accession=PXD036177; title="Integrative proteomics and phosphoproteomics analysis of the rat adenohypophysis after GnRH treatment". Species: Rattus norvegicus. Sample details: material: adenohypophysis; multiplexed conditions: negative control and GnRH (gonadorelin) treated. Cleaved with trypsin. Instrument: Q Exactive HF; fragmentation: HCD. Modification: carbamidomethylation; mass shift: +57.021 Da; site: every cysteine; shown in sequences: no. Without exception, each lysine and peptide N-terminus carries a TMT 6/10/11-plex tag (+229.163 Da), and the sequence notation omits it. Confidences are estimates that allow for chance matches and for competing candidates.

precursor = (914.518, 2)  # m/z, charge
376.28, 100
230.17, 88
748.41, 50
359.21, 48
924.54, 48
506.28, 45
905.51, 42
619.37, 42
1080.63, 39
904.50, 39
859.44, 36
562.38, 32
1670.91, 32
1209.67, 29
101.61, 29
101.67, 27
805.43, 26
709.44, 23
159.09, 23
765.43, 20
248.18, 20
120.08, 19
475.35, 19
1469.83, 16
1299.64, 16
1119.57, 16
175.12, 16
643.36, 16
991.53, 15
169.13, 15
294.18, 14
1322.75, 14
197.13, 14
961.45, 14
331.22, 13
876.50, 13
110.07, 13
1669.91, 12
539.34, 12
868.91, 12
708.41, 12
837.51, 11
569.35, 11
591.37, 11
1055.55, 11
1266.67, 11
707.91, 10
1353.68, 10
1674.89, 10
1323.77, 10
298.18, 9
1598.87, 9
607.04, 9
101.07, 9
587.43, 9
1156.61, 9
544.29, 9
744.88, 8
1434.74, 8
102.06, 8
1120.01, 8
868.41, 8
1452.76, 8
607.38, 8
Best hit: EFIEGVSQFSVK
How sure: firm, 99%
Lower-ranked matches: n/a
Formula: C79[13C]8H136N16[15N]2O24; Monoisotopic mass: 1827.0184 Da; Explained intensity: 62%; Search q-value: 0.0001; From protein: Calcineurin subunit B type 1 (Ppp3r1, P63100); Location: 74-85; Protein's organism: Rattus norvegicus; Neutral mass: 1827.021 Da
Fragment matches: y1 = 376.28, tag ion = 230.17, b4 = 748.41, b1 = 359.21, y6 = 924.54, b2 = 506.28, prec-H2O²⁺ = 905.51, b3 = 619.37, y8 = 1080.63, b6 = 904.50, y3 = 562.38, y9 = 1209.67, b5 = 805.43, y4 = 709.44, imm F = 120.08, y2 = 475.35, y11 = 1469.83, b7 = 991.53, y10 = 1322.75, a1 = 331.22, a6 = 876.50, y5 = 837.51, a3 = 591.37, b9 = 1266.67, b10 = 1353.68, imm Q = 101.07, b11-H2O = 1434.74, imm E = 102.06, b11 = 1452.76